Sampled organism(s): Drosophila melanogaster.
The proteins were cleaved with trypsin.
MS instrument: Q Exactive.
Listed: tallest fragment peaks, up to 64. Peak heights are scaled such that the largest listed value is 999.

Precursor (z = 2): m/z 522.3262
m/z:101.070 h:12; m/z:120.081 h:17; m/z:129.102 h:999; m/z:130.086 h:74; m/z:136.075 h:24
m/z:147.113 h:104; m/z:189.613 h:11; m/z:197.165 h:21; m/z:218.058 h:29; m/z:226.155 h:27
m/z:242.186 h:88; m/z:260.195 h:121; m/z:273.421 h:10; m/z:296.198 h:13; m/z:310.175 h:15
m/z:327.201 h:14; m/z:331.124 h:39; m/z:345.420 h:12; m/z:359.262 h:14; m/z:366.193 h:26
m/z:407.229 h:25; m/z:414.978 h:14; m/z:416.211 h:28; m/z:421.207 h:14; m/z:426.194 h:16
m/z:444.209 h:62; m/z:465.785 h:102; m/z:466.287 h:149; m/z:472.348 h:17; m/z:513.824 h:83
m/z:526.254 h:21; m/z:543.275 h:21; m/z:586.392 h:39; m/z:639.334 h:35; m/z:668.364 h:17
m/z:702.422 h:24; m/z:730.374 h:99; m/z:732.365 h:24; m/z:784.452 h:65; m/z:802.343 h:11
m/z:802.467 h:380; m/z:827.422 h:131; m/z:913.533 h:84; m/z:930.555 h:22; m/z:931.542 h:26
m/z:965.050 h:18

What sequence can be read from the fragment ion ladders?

Precursor at m/z 522.3262 and 2+, hence neutral mass 1042.638 Da.

y series from the C-terminal end, starting value H2O + H+ (19.018):
y1 147.113: +128.095 = K
y2 260.195: +113.082 = L/I
y3 359.262: +99.067 = V
y4 472.348: +113.086 = L/I
y5 586.392: +114.044 = N
y7 802.467: +216.075 = maybe D + T, or E + S; order not shown
y8 930.555: +128.088 = K
The last y ion falls 113.09 short of MH+, which corresponds to L/I

b series | from N-terminus | start H+ (1.007):
b2 242.186: +241.179 = maybe K + L/I; order not shown
b 784.452: +542.266 = a gap that this step does not resolve
Taking water and the last b ion from MH+ leaves 241.18 = maybe K + L/I; order not shown

Together the steps give LK[216.075 Da]NLVLK, with each open stretch written as its mass. L = Leu or Ile.

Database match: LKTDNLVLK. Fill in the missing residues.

216.075 = TD (calculated 216.075)
Whole peptide: calculated 1042.639 Da, measured 1042.638.

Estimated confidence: almost certain
Fragment matches: 147.113: y1, 260.195: y2, 359.262: y3, 472.348: y4, 586.392: y5, 802.467: y7, 930.555: y8, 465.785: y8++, 242.186: b2, 784.452: b7, 129.102: y1-H2O, 130.086: y1-NH3, 913.533: y8-NH3, 668.364: b6-NH3, 327.201: int NLV, 331.124: int TDN, 444.209: int TDNL